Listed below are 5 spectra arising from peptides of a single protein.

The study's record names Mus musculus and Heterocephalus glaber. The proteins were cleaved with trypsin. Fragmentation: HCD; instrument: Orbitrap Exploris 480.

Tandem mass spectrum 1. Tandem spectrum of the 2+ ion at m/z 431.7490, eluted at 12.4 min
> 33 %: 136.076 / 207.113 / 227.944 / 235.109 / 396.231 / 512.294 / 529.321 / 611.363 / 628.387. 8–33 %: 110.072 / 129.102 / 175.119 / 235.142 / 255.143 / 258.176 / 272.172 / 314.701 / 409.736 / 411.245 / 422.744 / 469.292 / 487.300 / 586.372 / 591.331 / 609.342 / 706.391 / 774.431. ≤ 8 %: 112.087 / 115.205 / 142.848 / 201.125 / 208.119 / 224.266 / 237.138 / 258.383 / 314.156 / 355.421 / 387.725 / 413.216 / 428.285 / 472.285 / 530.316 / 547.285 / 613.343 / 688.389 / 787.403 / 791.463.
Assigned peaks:
611.363,y(5)-NH3
207.113,a(2)
512.294,y(4)-NH3
136.076,immonium Y
235.109,b(2)
396.231,y(6)++
628.387,y(5)
529.321,y(4)
272.172,y(2)
175.119,y(1)
314.701,y(5)++
591.331,b(5)
774.431,y(6)-NH3
422.744,prec-H2O++
411.245,y(3)-NH3
255.143,y(2)-NH3
688.389,b(6)
791.463,y(6)
112.087,immonium R-NH3
201.125,internal-VT
Peptide candidates:
* AYVTRPR (0.98)

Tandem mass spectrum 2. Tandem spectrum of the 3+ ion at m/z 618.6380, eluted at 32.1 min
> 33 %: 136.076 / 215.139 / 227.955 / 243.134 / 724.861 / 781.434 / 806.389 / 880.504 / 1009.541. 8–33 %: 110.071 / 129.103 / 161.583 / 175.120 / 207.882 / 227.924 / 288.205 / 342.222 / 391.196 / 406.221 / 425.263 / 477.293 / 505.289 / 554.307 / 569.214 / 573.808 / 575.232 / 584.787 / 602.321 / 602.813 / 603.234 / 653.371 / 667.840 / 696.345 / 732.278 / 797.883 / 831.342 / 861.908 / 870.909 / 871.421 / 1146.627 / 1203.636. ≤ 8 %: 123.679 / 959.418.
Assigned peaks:
806.389,y(14)++
215.139,a(2)
724.861,y(13)++
1009.541,y(8)
880.504,y(7)
243.134,b(2)
136.076,immonium Y
781.434,y(6)
425.263,y(3)
602.321,y(10)++
653.371,y(5)
870.909,y(15)++
554.307,y(4)
696.345,y(12)++
861.908,y(15)-H2O++
797.883,y(14)-NH3++
110.071,immonium H
175.120,y(1)
1203.636,y(10)
573.808,y(9)++
667.840,y(11)++
288.205,y(2)
Peptide candidates:
* LEYGGMGHEVQVEHIR (0.99)

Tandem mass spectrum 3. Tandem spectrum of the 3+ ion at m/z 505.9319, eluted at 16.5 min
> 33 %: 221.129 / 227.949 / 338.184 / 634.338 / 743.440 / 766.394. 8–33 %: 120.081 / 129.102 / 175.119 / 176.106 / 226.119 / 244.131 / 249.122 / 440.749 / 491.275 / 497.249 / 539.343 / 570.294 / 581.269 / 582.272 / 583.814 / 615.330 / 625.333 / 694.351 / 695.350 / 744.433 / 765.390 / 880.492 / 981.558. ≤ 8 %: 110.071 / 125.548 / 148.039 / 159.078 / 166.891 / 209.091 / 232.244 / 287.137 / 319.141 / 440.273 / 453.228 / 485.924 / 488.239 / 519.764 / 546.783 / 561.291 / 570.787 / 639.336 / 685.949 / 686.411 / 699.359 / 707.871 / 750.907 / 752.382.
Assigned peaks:
221.129,a(2)
634.338,y(11)++
129.102,y(1)-H2O
583.814,y(10)++
120.081,immonium F
880.492,y(7)
440.749,y(7)++
249.122,b(2)
491.275,y(8)++
625.333,y(11)-H2O++
539.343,y(4)
287.137,internal-TGQ
440.273,y(3)
686.411,y(5)
707.871,y(12)++
699.359,y(12)-NH3++
110.071,immonium H
159.078,internal-TG
Peptide candidates:
* TFTGQTHGFVHRK (0.99)

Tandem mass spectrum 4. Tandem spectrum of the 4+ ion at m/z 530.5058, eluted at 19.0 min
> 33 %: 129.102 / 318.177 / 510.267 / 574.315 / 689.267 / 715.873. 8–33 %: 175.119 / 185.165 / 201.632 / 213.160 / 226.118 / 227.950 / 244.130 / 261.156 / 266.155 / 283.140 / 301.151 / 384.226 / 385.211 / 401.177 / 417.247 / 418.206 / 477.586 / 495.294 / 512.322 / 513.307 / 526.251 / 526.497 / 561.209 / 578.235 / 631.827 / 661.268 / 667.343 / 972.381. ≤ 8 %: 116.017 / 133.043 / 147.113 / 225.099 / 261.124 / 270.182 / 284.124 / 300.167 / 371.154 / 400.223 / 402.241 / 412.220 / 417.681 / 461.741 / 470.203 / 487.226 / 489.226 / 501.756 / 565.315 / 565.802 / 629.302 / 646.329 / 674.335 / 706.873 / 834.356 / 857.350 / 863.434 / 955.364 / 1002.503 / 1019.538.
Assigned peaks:
510.267,y(8)++
715.873,y(12)++
574.315,y(9)++
689.267,b(5)
561.209,b(4)
631.827,y(10)++
401.177,b(3)
667.343,y(11)++
526.251,prec-NH3++++
526.497,prec-NH3++++ 13C
175.119,y(1)
661.268,a(5)
266.155,y(4)++
972.381,b(8)
477.586,y(12)+++
244.130,internal-DK
226.118,internal-QP
201.632,y(3)++
1002.503,y(8)-NH3
565.802,y(9)-NH3++
461.741,y(7)++
955.364,b(8)-NH3
284.124,internal-PAD
501.756,y(8)-NH3++
412.220,internal-PADK
261.124,internal-PY
646.329,y(5)
1019.538,y(8)
133.043,immonium C(cam)
857.350,b(7)
706.873,y(12)-H2O++
629.302,y(5)-NH3
565.315,y(9)-H2O++
Peptide candidates:
* REDC(cam)QPADKPYIDEARR (0.99)

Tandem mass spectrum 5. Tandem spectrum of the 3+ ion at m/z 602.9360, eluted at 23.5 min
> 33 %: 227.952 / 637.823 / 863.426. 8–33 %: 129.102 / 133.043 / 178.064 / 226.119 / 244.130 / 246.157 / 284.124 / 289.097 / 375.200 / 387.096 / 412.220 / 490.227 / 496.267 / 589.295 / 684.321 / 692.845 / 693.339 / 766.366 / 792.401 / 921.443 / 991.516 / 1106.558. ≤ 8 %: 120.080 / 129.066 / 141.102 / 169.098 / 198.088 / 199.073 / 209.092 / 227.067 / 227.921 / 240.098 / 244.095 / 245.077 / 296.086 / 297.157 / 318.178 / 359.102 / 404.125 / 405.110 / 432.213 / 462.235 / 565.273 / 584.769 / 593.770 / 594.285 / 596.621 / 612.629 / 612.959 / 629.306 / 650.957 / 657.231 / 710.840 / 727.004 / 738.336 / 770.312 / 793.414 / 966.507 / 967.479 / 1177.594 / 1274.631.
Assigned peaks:
863.426,y(7)
637.823,y(11)++
387.096,b(3)-H2O
133.043,immonium C(cam)
766.366,y(6)
412.220,internal-PADK
284.124,internal-PAD
244.130,internal-DK
693.339,y(12)-NH3++
226.119,internal-QP
375.200,y(3)
289.097,internal-C(cam)Q
490.227,y(4)
692.845,y(12)-H2O++
246.157,y(2)
991.516,y(8)
496.267,y(8)++
589.295,y(10)++
1106.558,y(9)
227.067,b(2)-H2O
404.125,internal-DC(cam)Q
1177.594,y(10)
245.077,b(2)
405.110,b(3)
1274.631,y(11)
141.102,internal-PA-CO
297.157,internal-QPA
432.213,y(7)++
169.098,internal-PA
629.306,y(11)-NH3++
Peptide candidates:
* EDC(cam)QPADKPYIDEAR (0.99)

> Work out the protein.
Carboxymethylenebutenolidase homolog (Cmbl, G5B709, Heterocephalus glaber).

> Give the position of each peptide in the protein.
LEYGGMGHEVQVEHIR (16-31), AYVTRPR (32-38), TFTGQTHGFVHRK (206-218), REDCQPADKPYIDEARR (219-235), EDCQPADKPYIDEAR (220-234).

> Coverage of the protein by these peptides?
Of 245 residues, they cover 53 (22%).